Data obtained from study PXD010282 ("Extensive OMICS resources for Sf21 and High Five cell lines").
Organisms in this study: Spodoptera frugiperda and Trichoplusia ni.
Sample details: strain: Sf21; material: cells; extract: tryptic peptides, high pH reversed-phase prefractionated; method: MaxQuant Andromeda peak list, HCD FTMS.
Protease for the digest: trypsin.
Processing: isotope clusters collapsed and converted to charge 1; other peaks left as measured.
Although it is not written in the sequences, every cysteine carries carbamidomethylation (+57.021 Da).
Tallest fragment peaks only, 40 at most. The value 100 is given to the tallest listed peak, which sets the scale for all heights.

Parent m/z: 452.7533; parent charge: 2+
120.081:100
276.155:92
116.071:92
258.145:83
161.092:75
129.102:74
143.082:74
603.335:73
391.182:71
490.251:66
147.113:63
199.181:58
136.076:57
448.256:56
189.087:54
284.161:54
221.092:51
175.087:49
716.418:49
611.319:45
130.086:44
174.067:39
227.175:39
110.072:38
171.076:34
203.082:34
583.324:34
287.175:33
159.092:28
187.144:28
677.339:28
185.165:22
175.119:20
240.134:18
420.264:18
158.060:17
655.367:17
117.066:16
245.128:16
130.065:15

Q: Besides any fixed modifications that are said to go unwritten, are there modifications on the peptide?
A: No modification to report.

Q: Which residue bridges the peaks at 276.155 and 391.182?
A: Between the peaks lies a gap of 115.027, matching aspartate (D), for which the residue mass is 115.027.

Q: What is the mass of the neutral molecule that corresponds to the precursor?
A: The value is 903.492 Da, the product of (m/z − 1.00728) and 2.

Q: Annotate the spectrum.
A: 147.113 y1 | 276.155 y2 | 391.182 y3 | 490.251 y4 | 603.335 y5 | 716.418 y6 | 189.087 b2 | 129.102 y1-H2O | 130.086 y1-NH3 | 258.145 y2-H2O | 171.076 b2-H2O | 284.161 b3-H2O | 161.092 a2 | 199.181 int. LL-CO | 227.175 int. LL

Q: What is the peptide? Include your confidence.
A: {"STLLVDEK": 0.99}

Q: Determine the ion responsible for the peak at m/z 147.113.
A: m/z 147.113 is due to y1, that is, the last residue (K), charge 1+.

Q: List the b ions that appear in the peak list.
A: b2.

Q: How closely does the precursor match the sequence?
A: +0.8 ppm, based on a calculated m/z of 452.7529.

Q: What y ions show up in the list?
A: y1, y2, y3, y4, y5 and y6.